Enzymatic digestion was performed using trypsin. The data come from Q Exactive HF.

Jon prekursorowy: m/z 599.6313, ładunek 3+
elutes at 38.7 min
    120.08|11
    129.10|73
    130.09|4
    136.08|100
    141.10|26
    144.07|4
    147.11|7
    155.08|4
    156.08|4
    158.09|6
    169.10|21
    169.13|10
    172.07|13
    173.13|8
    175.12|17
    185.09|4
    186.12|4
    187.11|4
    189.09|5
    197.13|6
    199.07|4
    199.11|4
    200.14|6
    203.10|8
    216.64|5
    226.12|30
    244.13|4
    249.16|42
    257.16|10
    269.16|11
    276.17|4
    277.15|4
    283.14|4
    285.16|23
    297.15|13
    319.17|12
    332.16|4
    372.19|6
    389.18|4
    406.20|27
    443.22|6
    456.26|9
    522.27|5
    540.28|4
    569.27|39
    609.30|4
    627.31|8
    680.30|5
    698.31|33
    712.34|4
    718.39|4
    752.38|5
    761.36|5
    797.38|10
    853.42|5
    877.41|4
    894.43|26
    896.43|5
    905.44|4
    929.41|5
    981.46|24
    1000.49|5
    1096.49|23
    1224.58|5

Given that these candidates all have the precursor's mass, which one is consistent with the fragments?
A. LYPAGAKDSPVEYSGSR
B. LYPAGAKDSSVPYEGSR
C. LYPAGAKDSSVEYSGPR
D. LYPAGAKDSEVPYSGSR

LYPAGAKDSPVEYSGSR (A).

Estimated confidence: 99%
Annotated peaks: 136.08: imm(Y), 141.10: internal PA-CO, 158.09: y1-NH3, 169.10: internal PA, 169.13: internal PV-CO, 175.12: y1, 185.09: internal SP, 197.13: internal PV, 200.14: internal AK, 226.12: internal PAG, 244.13: internal KD, 249.16: a2, 257.16: internal GAK, 277.15: b2, 297.15: internal PAGA, 319.17: y3, 332.16: internal YPA, 372.19: internal GAKD, 389.18: y4-NH3, 406.20: y4, 443.22: b9-H2O(2+), 540.28: internal PAGAKD, 569.27: y5, 680.30: y6-H2O, 698.31: y6, 712.34: y14(2+), 797.38: y7, 877.41: y8-NH3, 894.43: y8, 981.46: y9, 1096.49: y10, 1224.58: y11